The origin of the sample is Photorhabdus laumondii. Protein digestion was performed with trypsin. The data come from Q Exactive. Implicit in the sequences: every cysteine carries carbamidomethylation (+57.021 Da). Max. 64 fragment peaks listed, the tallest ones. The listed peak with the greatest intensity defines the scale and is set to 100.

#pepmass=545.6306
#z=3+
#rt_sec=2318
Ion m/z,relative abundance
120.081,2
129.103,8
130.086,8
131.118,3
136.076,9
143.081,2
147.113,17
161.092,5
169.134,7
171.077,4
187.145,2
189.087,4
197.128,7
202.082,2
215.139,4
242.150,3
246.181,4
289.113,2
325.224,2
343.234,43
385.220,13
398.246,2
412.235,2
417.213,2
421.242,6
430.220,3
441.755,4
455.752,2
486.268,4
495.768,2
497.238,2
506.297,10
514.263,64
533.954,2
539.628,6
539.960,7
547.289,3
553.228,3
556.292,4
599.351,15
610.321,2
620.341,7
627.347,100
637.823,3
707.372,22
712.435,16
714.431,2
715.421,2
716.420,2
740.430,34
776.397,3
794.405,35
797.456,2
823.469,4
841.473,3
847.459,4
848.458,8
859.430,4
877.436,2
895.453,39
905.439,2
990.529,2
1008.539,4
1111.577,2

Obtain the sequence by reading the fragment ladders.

Precursor m/z = 545.6306, charge = 3+, neutral mass = 1633.870 Da.

From the C-terminus, the y series, with water plus one proton (19.018) as its origin:
y1 147.113: +128.095 = K
y2 246.181: +99.068 = V
y3 343.234: +97.053 = P
y4 506.297: +163.063 = Y
y5 620.341: +114.044 = N
y6 707.372: +87.031 = S
y7 794.405: +87.033 = S
y8 895.453: +101.048 = T
y9 1008.539: +113.086 = L/I
Remainder from the last y ion to MH+: 626.34 = an unresolved gap

b series, N-terminal end first, starting from the mass of a proton (1.007):
b? 385.220: +384.213 = an unresolved gap
b? 514.263: +129.043 = E
b? 627.347: +113.084 = L/I
b? 740.430: +113.083 = L/I
b? 841.473: +101.043 = T

Combined: {384.213}ELLTSSNYPVK. These steps give only the mass of each gap. I and L are not distinguished.

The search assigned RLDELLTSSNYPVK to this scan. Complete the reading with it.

384.213: RLD, 384.212 by calculation
Total: 1633.868 Da calculated, 1633.870 Da from the precursor.

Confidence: almost certain
Assigned peaks: y1-H2O (129.10) | y1-NH3 (130.09) | immonium Y (136.08) | y1 (147.11) | internal TS-CO (161.09) | internal PV-CO (169.13) | internal TS-H2O (171.08) | internal LT-CO (187.15) | internal TS (189.09) | internal PV (197.13) | internal SN (202.08) | internal LT (215.14) | y2 (246.18) | internal SSN (289.11) | y3-H2O (325.22) | y3 (343.23) | b3 (385.22) | b7-H2O++ (412.24) | b7++ (421.24) | b8-H2O++ (455.75) | a4 (486.27) | y9-H2O++ (495.77) | b4-NH3 (497.24) | y4 (506.30) | b4 (514.26) | precursor-H2O+++ (539.63) | precursor-H2O+++ M+1 (539.96) | b10-H2O++ (556.29) | a5 (599.35) | b5-NH3 (610.32) | y5 (620.34) | b5 (627.35) | b11-H2O++ (637.82) | y6 (707.37) | a6 (712.44) | b6 (740.43) | y7-H2O (776.40) | y7 (794.41) | b7-H2O (823.47) | b7 (841.47) | y8-H2O (877.44) | y8 (895.45) | y9-H2O (990.53) | y9 (1008.54) | b10-H2O (1111.58)